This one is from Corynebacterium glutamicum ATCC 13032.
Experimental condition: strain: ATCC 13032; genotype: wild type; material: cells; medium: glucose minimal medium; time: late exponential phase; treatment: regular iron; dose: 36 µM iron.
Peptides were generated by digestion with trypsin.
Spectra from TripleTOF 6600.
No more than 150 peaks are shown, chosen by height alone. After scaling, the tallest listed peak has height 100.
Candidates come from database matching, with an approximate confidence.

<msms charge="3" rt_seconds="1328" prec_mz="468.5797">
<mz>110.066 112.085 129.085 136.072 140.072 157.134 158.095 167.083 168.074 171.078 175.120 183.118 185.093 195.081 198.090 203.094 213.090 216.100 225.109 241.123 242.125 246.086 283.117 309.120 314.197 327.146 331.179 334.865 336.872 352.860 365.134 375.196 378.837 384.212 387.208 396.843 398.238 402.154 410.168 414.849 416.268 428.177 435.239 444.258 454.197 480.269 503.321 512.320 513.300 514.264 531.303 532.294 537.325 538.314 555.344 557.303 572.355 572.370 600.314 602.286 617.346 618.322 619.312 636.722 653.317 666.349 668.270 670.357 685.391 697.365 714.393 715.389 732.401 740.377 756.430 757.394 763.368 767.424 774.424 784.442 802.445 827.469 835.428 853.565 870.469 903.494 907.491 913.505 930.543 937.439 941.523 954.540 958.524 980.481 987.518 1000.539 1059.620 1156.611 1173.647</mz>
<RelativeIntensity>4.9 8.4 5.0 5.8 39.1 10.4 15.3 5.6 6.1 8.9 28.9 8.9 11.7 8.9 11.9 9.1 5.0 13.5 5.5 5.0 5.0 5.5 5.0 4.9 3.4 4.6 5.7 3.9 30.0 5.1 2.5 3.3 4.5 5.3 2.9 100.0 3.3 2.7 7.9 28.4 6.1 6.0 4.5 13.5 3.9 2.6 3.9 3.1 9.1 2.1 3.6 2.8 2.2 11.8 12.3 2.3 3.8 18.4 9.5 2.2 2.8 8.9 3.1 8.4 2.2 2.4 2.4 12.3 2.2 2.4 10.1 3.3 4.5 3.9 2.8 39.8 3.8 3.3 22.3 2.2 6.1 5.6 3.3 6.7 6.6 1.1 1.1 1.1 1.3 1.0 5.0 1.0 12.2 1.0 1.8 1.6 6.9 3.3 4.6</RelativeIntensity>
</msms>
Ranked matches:
* ETNTAISDQIRR - 99%
Modified residues: none | Molecular formula: C56H98N20O22 | Calculated mass: 1402.7165 Da | Intensity explained: 27% | Bonds covered: 6 of 11 | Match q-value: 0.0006 | Source protein: Uncharacterized protein (Cgl0535, Q8NSY0) | Protein's organism: Corynebacterium glutamicum | Observed mass: 1402.717 Da | Order not shown by the fragments: E1-T2, N3-T4, S7-D8, Q9-R11
Explained peaks:
158.095 → y1-NH3
175.120 → y1
213.090 → b2-H2O
314.197 → y2-NH3
428.177 → b4-H2O
444.258 → y7^2
555.344 → y4-NH3
572.370 → y4
670.357 → y5-NH3
756.430 → y6-H2O
757.394 → y6-NH3
774.424 → y6
870.469 → y7-NH3
941.523 → y8-NH3
958.524 → y8
1156.611 → y10-NH3
1173.647 → y10